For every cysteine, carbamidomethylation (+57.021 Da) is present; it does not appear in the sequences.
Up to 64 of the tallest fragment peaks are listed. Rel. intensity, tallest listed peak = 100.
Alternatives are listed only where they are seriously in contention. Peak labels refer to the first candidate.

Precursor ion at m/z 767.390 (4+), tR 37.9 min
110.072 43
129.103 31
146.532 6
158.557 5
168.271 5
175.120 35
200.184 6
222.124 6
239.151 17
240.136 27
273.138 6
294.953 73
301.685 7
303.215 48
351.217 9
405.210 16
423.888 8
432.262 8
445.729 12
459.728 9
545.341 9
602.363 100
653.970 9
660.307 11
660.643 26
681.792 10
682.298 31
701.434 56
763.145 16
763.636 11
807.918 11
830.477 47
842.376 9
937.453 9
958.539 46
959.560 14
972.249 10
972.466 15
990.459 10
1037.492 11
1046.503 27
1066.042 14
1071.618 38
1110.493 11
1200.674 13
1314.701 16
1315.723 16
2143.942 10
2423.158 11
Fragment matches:
110.072,imm H
175.120,y1
239.151,b2-H2O
240.136,b2-NH3
301.685,y5++
303.215,y2
351.217,y6++
432.262,y3
459.728,b8-H2O++
545.341,y4
602.363,y5
701.434,y6
763.145,parent-NH3++++
807.918,y13++
830.477,y7
937.453,y25+++
958.539,y8
1046.503,b19-NH3++
1066.042,y19++
1071.618,y9
1200.674,y10
1314.701,y11
Best match: QKNLEEGHSSTVAAHYNELQEVGLEKR - 99%
Modifications: none; Formula: C130H208N40O46; Monoisotopic mass: 3065.5166 Da; Intensity explained: 61%; Cleavages seen: 14 of 26; Protein: mRNA cap guanine-N(7) methyltransferase (RNMT, O43148); Order not fixed by the main ion series: Q1-K2, N3-H8, S9-A14, H15-Y16

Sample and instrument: The sample material stems from Homo sapiens. The digesting enzyme was trypsin. Fragmentation method: HCD.